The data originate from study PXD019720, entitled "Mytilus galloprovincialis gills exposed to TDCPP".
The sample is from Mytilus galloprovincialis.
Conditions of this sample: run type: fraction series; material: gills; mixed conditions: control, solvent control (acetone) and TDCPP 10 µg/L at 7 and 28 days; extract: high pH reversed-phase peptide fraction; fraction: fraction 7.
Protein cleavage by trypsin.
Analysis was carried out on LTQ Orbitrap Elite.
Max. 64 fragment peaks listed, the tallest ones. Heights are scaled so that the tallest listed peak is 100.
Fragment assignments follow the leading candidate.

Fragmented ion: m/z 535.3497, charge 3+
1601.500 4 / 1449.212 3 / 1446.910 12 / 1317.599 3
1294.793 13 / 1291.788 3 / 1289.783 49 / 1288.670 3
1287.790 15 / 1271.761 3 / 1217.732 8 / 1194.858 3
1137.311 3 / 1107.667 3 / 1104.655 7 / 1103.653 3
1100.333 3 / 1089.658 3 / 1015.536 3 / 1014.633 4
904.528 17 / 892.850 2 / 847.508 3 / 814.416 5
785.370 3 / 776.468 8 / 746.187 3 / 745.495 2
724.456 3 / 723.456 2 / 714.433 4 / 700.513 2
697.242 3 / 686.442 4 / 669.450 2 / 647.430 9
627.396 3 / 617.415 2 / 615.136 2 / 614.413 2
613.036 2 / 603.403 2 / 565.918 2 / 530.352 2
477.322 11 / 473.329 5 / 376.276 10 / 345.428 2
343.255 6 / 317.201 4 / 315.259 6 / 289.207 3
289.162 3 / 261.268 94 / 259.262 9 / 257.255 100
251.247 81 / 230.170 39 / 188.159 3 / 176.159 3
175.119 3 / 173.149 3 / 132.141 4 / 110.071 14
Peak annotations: 376.276 = y1 +K[+229.1629] | 477.322 = y2 +T | 647.430 = y4 +GI | 776.468 = y5 +E | 847.508 = y6 +A | 904.528 = y7 +G | 343.255 = b1 +[+229.1629]-L | 700.513 = b2 +K[+229.1629] | 1014.633 = b6 | 315.259 = a1 | 230.170 = intact tag
Sequence: [+229.1629]-LK[+229.1629]GAEGITK[+229.1629], high, 90%
Mods: a TMT 6/10/11-plex tag on the N-terminus, a TMT 6/10/11-plex tag on K2 and a TMT 6/10/11-plex tag on K9
Molecular formula: C64[13C]12H133N14[15N]3O19
Monoisotopic mass: 1603.0277 Da
Mass error: -0.3 ppm
Bonds covered: 8 of 8
Organism: Mytilus galloprovincialis
Neutral mass: 1603.027 Da